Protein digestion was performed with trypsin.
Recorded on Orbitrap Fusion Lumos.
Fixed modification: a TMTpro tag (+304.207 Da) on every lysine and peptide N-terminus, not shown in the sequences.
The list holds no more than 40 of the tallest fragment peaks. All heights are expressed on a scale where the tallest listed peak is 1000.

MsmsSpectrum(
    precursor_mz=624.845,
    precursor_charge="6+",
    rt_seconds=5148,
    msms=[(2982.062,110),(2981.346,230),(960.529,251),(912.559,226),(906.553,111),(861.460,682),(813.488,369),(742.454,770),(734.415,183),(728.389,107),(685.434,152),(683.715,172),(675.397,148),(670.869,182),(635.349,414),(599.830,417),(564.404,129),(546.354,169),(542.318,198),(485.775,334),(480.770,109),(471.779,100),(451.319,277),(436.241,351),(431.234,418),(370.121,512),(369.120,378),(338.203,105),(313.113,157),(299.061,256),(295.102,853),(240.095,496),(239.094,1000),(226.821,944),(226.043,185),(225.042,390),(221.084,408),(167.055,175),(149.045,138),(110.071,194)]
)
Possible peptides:
1. AMVQHVIDAANELGAAHVHLVYGHGGDLLK (0.90)
Backbone bonds with an ion: 11 of 29
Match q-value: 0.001
Observed mass: 3743.026 Da
Order not fixed by the main ion series: A1-Q4, N11-A15, A16-H24, G25-L28
Ion assignments: [(110.071, "imm(H)"), (436.241, "b5 2+"), (451.319, "y1"), (485.775, "b6 2+"), (542.318, "b7 2+"), (564.404, "y2"), (599.830, "b8 2+"), (635.349, "b9 2+"), (670.869, "b10 2+"), (734.415, "b4"), (906.553, "y6"), (960.529, "y15 2+")]